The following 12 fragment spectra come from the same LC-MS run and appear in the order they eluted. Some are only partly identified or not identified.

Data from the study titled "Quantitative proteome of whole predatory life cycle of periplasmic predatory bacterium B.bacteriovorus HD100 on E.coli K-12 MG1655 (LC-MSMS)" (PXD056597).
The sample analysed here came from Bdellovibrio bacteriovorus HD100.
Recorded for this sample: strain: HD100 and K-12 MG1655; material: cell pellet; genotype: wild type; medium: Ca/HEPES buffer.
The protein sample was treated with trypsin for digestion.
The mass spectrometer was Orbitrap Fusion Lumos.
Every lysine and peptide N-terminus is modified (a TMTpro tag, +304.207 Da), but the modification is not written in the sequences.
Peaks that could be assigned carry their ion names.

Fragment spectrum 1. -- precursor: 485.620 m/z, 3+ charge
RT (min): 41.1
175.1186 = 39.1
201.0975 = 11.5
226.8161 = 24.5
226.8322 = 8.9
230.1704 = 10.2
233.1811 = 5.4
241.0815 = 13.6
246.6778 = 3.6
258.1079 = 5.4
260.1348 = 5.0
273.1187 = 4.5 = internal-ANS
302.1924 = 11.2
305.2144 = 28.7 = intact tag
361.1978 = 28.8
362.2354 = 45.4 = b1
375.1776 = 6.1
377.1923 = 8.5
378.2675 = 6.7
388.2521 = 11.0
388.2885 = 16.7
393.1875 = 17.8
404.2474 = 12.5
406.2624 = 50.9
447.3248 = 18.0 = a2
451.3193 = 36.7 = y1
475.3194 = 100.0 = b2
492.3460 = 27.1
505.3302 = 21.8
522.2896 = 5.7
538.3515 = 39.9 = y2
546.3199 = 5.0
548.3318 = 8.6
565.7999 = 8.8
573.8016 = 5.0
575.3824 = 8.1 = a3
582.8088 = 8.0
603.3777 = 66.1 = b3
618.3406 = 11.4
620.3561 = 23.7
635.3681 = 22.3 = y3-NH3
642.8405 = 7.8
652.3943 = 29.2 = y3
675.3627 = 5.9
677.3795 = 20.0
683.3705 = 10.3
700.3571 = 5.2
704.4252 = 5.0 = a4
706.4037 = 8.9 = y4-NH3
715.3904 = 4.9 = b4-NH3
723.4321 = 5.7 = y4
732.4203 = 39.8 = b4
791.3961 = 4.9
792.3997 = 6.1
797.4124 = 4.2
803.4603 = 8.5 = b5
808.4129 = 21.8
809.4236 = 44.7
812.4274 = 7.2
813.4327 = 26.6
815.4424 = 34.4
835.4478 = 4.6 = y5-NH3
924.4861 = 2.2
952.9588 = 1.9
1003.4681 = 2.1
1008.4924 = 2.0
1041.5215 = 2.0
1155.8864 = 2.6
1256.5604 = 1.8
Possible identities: {"GLQEANSK": "very high, 99%"}
Cleavages seen: 7 of 7 | Protein match: D-ribose periplasmic binding protein (rbsB, Q6MLD7) | Residues: 119-126 | Taxon: Bdellovibrio bacteriovorus

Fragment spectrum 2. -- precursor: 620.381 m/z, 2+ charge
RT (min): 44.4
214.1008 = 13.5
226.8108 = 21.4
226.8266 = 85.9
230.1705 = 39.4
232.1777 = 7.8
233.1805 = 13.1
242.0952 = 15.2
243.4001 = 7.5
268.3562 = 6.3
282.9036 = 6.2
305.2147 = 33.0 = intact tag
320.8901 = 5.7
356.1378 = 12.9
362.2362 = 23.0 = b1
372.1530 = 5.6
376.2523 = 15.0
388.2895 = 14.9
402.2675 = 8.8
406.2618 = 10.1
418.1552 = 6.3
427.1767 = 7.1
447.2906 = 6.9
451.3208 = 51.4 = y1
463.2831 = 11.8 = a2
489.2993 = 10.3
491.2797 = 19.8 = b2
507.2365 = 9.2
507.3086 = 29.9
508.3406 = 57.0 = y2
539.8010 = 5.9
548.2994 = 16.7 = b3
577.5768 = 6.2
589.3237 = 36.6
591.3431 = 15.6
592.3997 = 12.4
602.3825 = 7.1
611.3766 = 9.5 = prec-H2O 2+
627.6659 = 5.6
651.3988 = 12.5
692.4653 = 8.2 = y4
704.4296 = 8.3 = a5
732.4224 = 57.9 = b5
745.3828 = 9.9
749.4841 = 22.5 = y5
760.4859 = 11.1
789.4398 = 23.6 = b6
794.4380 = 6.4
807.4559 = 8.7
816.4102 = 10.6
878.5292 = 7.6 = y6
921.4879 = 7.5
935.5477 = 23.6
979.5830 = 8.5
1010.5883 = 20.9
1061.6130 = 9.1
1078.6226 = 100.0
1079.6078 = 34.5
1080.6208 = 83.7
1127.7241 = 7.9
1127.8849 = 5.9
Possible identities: {"GEGALGK": "moderate, 75%", "GEGAIGK": "very low, 20%"}

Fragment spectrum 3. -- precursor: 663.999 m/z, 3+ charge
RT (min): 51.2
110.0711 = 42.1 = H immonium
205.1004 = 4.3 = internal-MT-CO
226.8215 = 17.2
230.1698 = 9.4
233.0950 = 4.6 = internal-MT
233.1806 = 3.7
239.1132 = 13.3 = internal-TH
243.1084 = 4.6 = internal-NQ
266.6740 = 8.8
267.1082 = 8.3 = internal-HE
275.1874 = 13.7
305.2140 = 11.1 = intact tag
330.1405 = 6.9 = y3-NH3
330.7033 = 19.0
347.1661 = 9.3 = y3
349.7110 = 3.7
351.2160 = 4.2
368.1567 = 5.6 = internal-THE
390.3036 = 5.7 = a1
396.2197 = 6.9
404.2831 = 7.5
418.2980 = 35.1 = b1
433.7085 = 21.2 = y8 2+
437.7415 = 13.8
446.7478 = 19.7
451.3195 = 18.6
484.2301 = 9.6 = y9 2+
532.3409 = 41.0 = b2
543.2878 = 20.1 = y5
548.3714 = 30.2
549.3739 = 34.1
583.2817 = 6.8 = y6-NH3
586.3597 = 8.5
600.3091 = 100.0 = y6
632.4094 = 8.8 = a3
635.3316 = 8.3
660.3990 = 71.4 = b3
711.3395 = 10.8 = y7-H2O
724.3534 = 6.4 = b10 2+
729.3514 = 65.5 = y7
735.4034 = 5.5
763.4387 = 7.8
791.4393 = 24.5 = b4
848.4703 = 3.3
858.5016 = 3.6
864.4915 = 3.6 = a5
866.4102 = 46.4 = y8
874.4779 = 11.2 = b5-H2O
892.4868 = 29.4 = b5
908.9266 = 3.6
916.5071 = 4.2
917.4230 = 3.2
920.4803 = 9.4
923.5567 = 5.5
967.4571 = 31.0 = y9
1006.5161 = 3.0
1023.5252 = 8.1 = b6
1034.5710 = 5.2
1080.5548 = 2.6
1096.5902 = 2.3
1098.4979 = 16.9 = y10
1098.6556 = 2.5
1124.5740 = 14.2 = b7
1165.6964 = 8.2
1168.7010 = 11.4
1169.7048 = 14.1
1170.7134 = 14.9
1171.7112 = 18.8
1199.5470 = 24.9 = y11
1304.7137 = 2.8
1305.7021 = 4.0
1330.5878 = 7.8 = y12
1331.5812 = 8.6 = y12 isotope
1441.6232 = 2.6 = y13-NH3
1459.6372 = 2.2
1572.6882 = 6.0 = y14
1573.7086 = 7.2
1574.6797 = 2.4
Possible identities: {"INQMTMTHEGPVGDR": "very high, 99%"}
Cleavages seen: 11 of 14 | Protein match: MOSC domain-containing protein (B9G79_07485, A0A1Z3N7J6) | Residues: 19-33 | Taxon: Bdellovibrio bacteriovorus

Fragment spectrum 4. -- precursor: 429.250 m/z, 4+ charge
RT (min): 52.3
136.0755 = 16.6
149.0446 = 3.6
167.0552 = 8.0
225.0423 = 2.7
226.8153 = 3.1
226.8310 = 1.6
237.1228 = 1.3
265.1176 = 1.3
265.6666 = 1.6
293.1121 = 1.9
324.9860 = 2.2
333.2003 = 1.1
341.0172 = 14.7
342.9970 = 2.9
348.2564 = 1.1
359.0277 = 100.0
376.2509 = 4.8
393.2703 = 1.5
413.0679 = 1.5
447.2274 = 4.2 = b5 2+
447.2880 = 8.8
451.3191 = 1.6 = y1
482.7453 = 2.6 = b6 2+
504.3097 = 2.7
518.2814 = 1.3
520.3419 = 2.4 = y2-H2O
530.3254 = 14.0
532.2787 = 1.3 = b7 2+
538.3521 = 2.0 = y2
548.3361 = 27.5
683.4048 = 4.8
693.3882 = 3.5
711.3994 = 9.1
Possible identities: {"RGEMDAVISK": "high, 90%"}
Cleavages seen: 5 of 9 | Protein match: Gliding motility protein (B9G79_07330, A0A1Z3N7G1) | Residues: 70-79 | Taxon: Bdellovibrio bacteriovorus

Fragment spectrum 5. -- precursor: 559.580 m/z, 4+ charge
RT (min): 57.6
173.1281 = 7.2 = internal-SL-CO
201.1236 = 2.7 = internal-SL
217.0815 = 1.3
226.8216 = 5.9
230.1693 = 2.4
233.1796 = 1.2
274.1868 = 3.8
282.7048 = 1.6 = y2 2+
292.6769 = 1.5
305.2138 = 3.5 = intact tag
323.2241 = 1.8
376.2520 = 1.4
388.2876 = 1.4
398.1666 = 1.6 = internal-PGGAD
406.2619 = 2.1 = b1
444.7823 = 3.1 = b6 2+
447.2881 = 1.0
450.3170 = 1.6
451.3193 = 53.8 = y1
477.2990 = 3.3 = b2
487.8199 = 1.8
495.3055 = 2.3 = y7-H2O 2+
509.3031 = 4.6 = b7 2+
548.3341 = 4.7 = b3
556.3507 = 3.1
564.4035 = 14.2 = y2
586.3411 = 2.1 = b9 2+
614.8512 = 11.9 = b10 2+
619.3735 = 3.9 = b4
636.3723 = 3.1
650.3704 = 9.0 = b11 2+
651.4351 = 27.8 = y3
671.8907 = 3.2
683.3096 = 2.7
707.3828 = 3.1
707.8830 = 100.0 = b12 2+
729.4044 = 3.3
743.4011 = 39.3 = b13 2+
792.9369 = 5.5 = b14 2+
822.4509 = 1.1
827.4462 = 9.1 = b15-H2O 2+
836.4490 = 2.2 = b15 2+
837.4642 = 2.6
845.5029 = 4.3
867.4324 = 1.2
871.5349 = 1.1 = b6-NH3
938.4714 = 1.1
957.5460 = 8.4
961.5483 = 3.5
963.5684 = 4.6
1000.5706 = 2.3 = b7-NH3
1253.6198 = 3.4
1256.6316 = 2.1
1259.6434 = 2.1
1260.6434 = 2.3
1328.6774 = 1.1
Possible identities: {"TAAAIREPGGADAVSLK": "very high, 99%"}
Cleavages seen: 14 of 16 | Protein match: Putative membrane protein with protease subunit (Bd2675, Q6MJU3) | Residues: 248-264 | Taxon: Bdellovibrio bacteriovorus

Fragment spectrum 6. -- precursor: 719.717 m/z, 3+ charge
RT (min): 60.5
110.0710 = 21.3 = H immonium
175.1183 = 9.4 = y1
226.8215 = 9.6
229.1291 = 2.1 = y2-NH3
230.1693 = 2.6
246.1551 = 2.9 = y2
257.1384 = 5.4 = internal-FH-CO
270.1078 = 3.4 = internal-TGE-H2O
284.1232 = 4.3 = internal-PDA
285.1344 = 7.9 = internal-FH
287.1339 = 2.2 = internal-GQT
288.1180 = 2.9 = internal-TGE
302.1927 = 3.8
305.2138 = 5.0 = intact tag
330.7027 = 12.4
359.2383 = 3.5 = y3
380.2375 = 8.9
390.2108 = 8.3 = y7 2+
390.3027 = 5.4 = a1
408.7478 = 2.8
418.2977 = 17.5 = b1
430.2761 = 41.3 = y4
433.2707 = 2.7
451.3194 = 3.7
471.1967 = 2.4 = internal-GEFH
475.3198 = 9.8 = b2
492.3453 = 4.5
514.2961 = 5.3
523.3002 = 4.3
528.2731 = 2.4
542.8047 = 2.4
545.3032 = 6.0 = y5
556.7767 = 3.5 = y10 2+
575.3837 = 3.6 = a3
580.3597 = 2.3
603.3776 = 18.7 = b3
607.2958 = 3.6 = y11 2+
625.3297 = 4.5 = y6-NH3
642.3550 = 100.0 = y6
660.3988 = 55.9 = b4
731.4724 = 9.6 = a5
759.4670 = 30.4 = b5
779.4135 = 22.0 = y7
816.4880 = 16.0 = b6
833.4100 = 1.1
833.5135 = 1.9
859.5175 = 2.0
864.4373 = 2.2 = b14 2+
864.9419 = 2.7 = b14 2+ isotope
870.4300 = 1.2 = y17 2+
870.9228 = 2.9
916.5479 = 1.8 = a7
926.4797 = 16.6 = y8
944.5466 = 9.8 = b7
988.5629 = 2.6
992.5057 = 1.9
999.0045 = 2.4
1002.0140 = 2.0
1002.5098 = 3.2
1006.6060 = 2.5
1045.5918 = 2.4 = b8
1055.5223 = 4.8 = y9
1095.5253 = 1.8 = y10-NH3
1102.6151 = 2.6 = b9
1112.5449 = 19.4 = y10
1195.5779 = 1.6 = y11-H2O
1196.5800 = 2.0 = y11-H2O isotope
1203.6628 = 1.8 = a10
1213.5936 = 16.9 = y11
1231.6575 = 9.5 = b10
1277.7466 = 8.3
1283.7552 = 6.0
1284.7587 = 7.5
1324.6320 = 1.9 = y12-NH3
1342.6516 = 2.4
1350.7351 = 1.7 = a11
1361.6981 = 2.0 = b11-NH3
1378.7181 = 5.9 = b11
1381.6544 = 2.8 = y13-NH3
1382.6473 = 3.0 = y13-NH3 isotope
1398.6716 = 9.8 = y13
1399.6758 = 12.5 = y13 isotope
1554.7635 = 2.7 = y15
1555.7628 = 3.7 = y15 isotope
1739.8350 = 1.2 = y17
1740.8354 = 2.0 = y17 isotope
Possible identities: {"LGQGVGQTGEFHPDALAR": "very high, 99%"}
Cleavages seen: 17 of 17 | Protein match: Ppx/GppA phosphatase N-terminal domain-containing protein (Bd0061, Q6MRL6) | Residues: 39-56 | Taxon: Bdellovibrio bacteriovorus

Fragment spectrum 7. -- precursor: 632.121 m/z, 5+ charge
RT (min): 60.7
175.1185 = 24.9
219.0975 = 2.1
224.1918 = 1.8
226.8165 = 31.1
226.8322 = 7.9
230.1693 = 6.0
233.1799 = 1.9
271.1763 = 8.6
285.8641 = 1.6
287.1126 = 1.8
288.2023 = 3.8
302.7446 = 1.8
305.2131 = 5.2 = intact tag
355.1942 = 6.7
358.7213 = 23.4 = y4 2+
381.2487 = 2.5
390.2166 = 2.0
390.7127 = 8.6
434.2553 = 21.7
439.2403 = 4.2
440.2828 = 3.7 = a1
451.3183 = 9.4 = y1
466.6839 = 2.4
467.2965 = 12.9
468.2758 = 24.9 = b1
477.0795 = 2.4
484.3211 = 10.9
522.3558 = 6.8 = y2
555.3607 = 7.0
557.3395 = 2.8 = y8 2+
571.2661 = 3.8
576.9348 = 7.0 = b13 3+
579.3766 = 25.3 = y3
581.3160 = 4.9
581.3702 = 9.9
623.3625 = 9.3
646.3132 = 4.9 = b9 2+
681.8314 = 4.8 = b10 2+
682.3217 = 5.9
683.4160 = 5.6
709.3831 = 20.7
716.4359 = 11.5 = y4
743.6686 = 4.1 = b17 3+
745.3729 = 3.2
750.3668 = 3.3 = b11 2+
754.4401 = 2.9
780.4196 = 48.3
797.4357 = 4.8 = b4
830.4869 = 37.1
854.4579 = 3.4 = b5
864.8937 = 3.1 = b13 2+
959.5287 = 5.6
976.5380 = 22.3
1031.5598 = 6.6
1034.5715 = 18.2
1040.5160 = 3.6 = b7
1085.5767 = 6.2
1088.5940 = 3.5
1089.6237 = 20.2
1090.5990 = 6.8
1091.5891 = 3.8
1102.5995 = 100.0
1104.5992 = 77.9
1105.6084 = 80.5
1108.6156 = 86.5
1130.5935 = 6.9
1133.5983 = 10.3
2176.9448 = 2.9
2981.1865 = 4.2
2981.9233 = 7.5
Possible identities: {"YITDGADHNAHNDWEANLVHGAK": "very high, 99%"}
Cleavages seen: 14 of 22 | Protein match: Putative MTA/SAH nucleosidase (Bd0846, Q6MPK6) | Residues: 151-173 | Taxon: Bdellovibrio bacteriovorus

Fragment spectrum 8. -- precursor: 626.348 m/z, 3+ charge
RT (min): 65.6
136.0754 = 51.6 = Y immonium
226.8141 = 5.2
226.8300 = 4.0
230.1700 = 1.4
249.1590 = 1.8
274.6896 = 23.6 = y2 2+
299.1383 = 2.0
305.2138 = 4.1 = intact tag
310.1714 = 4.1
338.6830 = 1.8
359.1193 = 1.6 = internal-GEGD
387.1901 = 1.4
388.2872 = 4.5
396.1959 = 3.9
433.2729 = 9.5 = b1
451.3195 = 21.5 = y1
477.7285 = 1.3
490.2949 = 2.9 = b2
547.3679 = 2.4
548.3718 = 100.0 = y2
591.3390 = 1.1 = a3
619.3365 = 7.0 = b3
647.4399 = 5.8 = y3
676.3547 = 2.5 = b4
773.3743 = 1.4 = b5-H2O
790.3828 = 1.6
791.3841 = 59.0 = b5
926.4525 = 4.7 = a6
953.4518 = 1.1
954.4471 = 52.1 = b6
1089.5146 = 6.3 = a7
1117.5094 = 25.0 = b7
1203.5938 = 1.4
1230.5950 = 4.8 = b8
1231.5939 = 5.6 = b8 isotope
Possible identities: {"QGEGDYYLVPK": "very high, 99%"}
Cleavages seen: 10 of 10 | Protein match: Methyl-accepting chemotaxis protein (mcp, Q6MNZ1) | Residues: 156-166 | Taxon: Bdellovibrio bacteriovorus

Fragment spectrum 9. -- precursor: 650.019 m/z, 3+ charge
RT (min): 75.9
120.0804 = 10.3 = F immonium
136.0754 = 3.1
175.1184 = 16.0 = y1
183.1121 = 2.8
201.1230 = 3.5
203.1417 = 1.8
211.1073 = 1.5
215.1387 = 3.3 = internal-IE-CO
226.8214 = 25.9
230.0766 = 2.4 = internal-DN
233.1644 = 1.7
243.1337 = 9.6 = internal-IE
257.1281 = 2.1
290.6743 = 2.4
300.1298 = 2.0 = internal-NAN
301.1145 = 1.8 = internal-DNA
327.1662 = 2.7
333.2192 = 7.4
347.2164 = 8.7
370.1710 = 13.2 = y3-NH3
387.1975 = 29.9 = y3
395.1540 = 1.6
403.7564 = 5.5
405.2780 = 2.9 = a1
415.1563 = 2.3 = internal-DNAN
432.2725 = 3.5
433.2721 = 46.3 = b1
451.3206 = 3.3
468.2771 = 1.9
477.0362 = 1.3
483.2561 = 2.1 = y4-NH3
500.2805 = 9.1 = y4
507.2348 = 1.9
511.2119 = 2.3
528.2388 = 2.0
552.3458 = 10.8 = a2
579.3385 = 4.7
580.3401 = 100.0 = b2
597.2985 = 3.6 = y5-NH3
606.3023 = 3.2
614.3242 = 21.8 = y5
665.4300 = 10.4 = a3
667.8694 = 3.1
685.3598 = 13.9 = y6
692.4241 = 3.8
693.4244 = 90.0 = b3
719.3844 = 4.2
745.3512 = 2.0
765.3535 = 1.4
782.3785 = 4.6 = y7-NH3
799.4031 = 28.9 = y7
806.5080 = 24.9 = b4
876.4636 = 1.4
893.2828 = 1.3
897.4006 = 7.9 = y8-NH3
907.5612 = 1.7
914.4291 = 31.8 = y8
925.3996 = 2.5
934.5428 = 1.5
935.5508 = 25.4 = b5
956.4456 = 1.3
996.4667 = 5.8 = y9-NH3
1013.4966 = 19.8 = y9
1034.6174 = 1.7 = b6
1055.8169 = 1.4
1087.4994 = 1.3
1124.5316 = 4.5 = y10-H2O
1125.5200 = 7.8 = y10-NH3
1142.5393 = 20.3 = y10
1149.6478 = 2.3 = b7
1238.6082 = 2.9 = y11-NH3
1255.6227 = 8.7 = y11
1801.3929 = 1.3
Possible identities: {"QFIIEVDNANLPDR": "very high, 99%"}
Cleavages seen: 12 of 13 | Protein match: Fimbrial assembly protein (pilQ, Q6MPI6) | Residues: 204-217 | Taxon: Bdellovibrio bacteriovorus

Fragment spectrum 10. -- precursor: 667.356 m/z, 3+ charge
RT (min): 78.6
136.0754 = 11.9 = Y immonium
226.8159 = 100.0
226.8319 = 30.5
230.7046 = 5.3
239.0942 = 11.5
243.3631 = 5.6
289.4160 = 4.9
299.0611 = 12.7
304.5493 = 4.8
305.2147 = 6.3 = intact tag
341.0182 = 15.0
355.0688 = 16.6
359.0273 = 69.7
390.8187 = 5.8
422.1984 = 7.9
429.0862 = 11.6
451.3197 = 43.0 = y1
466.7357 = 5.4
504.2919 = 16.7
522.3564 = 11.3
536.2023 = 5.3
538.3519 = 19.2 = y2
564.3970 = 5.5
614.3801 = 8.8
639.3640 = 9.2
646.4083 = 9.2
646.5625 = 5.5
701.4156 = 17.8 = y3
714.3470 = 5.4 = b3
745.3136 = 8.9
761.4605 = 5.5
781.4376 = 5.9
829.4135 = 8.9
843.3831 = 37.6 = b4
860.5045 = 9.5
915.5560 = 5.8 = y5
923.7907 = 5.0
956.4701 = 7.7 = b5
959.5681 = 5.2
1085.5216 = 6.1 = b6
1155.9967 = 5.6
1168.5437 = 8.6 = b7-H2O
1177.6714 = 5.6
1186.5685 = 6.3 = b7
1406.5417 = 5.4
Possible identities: {"M(ox)FDEIETLYSK": "very high, 99%"}
Cleavages seen: 8 of 10 | Protein match: Probable short-chain dehydrogenase (Bd3130, Q6MIM4) | Residues: 188-198 | Taxon: Bdellovibrio bacteriovorus
Probable co-eluting peptide: EVIVDVMQGASDK/3 at m/z 667.04, with b3 646.4083, y5 781.4376, b5 860.5045, b6 959.5681

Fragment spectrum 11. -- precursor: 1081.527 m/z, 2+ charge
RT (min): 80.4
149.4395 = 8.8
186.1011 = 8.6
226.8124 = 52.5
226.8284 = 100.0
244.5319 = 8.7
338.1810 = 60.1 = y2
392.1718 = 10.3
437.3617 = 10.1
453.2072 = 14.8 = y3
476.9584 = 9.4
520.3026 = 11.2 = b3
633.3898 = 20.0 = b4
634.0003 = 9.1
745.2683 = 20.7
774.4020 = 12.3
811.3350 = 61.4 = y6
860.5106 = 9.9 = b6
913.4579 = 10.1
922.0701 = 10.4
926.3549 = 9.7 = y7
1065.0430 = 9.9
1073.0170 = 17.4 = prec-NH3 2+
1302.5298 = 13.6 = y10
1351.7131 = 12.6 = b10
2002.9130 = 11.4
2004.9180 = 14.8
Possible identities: {"GTGLLNTQFDGWDDYR": "high, 90%"}
Cleavages seen: 7 of 15 | Protein match: Large ribosomal subunit assembly factor BipA (typA, Q6MRF0) | Residues: 463-478 | Taxon: Bdellovibrio bacteriovorus

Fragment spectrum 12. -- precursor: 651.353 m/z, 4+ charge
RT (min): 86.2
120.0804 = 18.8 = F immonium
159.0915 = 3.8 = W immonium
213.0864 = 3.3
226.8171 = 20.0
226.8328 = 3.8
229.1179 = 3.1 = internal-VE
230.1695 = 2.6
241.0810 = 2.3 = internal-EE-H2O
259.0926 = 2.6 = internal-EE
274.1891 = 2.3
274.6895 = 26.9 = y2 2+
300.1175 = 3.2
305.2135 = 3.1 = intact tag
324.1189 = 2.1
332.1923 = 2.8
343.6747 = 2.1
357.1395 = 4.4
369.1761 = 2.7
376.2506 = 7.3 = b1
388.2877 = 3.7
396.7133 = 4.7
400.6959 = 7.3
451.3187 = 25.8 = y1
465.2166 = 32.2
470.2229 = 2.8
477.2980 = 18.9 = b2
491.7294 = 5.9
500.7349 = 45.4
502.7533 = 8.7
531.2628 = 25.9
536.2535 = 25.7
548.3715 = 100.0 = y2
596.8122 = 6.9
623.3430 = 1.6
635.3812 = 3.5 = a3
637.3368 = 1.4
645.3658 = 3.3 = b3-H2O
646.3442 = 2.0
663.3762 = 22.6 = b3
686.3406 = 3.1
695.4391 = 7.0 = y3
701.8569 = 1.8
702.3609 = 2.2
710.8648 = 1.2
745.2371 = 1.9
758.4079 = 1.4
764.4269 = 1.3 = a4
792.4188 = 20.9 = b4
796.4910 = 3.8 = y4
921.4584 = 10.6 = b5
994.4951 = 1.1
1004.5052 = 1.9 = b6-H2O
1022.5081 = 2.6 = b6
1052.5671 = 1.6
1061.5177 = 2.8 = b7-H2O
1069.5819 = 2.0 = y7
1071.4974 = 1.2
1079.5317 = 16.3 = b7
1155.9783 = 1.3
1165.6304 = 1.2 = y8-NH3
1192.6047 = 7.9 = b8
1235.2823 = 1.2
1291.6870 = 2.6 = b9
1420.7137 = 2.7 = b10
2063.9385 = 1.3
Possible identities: {"ATWEETGLVELGSETFPK": "very high, 99%"}
Cleavages seen: 15 of 17 | Protein match: Uncharacterized protein (Bd2456, Q6MKE2) | Residues: 242-259 | Taxon: Bdellovibrio bacteriovorus